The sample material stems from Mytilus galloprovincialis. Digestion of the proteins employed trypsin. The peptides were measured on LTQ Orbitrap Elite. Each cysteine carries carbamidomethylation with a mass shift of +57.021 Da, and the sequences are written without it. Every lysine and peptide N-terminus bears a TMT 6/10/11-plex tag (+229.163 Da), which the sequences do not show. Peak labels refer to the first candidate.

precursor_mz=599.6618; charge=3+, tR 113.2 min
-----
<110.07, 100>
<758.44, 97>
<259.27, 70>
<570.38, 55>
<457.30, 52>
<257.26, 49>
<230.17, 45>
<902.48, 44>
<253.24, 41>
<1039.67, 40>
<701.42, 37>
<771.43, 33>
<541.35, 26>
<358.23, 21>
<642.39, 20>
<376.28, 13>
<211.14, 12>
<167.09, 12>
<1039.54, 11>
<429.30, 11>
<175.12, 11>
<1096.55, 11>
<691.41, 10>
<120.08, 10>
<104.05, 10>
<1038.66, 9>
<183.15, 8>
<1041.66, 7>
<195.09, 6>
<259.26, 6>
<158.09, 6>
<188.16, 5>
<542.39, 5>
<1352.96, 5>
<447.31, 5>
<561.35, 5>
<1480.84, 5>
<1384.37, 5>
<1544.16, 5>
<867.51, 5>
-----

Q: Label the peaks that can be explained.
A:
m/z 104.05: imm. M
m/z 110.07: imm. H
m/z 158.09: y1-NH3
m/z 167.09: GH-CO internal
m/z 175.12: y1
m/z 183.15: PI-CO internal
m/z 195.09: GH internal
m/z 211.14: PI internal
m/z 230.17: tag ion
m/z 358.23: b2
m/z 429.30: a3
m/z 457.30: b3
m/z 541.35: y5
m/z 542.39: a4
m/z 570.38: b4
m/z 642.39: y6
m/z 701.42: b5
m/z 758.44: b6
m/z 771.43: y7
m/z 902.48: y8
m/z 1039.54: y9
m/z 1096.55: y10

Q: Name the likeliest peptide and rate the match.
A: GAVIMGHMETPIVGR - 95%

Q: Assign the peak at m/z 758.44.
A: m/z 758.44 is identified as b6, representing the first 6 residues (GAVIMG), charge 1+.

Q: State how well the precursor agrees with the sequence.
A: Using the theoretical m/z of 599.6619, one obtains an error of -0.2 ppm.

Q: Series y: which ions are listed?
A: y1, y5, y6, y7, y8, y9 and y10.

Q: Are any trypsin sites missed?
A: The peptide contains none.